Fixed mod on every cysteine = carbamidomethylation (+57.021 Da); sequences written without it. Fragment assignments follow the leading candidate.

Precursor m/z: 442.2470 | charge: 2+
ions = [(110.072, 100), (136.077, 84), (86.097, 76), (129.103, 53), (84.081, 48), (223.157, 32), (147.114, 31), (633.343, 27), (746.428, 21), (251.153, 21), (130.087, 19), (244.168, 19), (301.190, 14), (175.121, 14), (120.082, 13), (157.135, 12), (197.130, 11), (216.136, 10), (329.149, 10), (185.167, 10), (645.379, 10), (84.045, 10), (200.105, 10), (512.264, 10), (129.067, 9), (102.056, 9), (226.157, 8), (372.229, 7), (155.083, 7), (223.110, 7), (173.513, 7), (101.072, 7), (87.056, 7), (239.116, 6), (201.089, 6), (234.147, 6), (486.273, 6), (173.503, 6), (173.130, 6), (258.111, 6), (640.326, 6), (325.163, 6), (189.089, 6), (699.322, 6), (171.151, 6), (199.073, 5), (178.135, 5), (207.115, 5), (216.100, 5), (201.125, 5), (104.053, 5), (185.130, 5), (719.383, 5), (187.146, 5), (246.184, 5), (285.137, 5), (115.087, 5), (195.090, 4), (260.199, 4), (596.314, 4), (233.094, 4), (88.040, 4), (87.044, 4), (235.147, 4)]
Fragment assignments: y1 +K at 147.114, y2 +P at 244.168, y3 +G at 301.190, y4 +A at 372.229, y5 +N at 486.273, y6 +F at 633.343, y7 +L at 746.428, b2 +HL at 251.153, b4 +FN at 512.264, b6 +AG at 640.326, y1-H2O at 129.103, y1-NH3 at 130.087, y2-H2O at 226.157, a2 at 223.157, int(AG-CO) at 101.072, int(AG) at 129.067, int(GP) at 155.083, imm. K-NH3 at 84.081, imm. L/I at 86.097, imm. N at 87.056, imm. H at 110.072, imm. F at 120.082
Candidate peptides:
* HLFNAGPK | 99%
PTMs: none | Elemental formula: C41H62N12O10 | Monoisotopic mass: 882.4712 Da | Matched intensity: 61% | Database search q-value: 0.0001 | Source protein: U3 small nucleolar ribonucleoprotein protein IMP4 (IMP4, P53941) | Species: Saccharomyces cerevisiae | Observed mass: 882.479 Da

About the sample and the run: Species sampled: Saccharomyces cerevisiae. The sample: method: nano C18 LC, Orbitrap Fusion DDA, label-free. Digestion of the proteins employed trypsin. Peptides were fragmented with HCD.